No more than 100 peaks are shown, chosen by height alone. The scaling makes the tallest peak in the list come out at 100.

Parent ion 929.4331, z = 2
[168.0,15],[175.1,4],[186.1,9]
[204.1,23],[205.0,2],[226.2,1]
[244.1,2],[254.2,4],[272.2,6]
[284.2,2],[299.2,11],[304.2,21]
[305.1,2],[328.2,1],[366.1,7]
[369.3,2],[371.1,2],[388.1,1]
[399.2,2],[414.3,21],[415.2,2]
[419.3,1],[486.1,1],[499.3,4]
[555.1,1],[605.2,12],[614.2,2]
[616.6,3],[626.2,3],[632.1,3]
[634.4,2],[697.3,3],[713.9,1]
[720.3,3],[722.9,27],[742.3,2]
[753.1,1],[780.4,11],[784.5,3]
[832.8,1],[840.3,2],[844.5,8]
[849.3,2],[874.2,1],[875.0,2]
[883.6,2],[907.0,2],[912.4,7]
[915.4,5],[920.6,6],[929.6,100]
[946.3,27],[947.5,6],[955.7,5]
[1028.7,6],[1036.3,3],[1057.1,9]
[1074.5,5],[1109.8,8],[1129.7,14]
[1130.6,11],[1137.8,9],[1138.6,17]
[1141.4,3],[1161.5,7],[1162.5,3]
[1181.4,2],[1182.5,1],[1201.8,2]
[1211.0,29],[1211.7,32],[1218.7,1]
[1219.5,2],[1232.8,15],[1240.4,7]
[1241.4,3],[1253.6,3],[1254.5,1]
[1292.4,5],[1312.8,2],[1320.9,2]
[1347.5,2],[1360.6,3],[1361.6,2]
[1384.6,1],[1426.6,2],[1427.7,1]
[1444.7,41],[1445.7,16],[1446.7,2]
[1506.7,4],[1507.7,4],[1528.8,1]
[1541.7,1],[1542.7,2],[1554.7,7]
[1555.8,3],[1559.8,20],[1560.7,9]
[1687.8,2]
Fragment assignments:
mz,ion
175.1,y1
304.2,y2
419.3,y3
605.2,y4
720.3,y5
849.3,y6
946.3,y7
1074.5,y8
1161.5,y9
1232.8,y10
1347.5,y11
1444.7,y12
722.9,y12++
1559.8,y13
780.4,y13++
1687.8,y14
844.5,y14++
299.2,b2
414.3,b3
697.3,b6
784.5,b7
912.4,b8
1138.6,b10
1253.6,b11
1554.7,b13
1426.6,y12-H2O
1541.7,y13-H2O
1542.7,y13-NH3
920.6,precursor-H2O++
415.2,b3 13C
947.5,y7 13C
1162.5,y9 13C
1254.5,b11 13C
1445.7,y12 13C
1555.8,b13 13C
1560.7,y13 13C
Leading candidate: [Carbamidomethyl]-IKDPDASKPEDWDER
Assignment confidence: high, 85%
Not ruled out: anything else (very low, 15%)
Calculated mass: 1856.8541 Da
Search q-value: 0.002
Source protein: Calreticulin (CALR, P27797)
Position in protein: 208-222
Species: Homo sapiens
Observed mass: 1856.852 Da
Residues whose order the peaks leave open: none

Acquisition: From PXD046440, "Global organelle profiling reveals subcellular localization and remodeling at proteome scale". Organisms in this study: Homo sapiens and Human coronavirus OC43. Proteolysis was carried out with trypsin. Fragmentation by HCD; spectra measured on Orbitrap Fusion Lumos. Fragment m/z values are accurate only to about 0.5.